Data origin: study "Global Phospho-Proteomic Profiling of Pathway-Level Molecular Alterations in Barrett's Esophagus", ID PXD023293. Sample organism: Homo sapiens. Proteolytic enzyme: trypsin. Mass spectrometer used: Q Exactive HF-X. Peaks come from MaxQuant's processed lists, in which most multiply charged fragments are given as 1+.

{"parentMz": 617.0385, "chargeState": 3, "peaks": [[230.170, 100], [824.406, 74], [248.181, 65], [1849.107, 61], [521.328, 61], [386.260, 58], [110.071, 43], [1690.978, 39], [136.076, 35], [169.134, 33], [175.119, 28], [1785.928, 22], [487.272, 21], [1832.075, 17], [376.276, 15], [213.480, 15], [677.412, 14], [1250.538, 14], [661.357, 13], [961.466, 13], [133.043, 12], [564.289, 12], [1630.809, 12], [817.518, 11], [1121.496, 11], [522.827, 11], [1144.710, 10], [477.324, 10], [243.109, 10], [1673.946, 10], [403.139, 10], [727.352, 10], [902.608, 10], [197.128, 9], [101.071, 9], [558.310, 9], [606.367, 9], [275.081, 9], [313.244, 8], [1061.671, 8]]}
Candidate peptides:
#1 [+229.1629]-K[+229.1629]ETLNQAETK[+229.1629], strong
Mods: a TMT 6/10/11-plex tag on the N-terminus, a TMT 6/10/11-plex tag on K1 and a TMT 6/10/11-plex tag on K10 | Formula: C72[13C]12H144N17[15N]3O25 | Theoretical neutral mass: 1848.0925 Da | Error: +0.6 ppm | Share of listed intensity explained: 24% | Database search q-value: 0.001 | Source protein: Nucleoprotein TPR (TPR, P12270) | Precursor neutral mass: 1848.094 Da | Cleavage: one end was not made by the enzyme
Ion assignments:
imm. Q 101.071
tag ion 230.170
y1 376.276
y2 477.324
b5^2 522.827
y3 606.367
b3 817.518
p 1849.107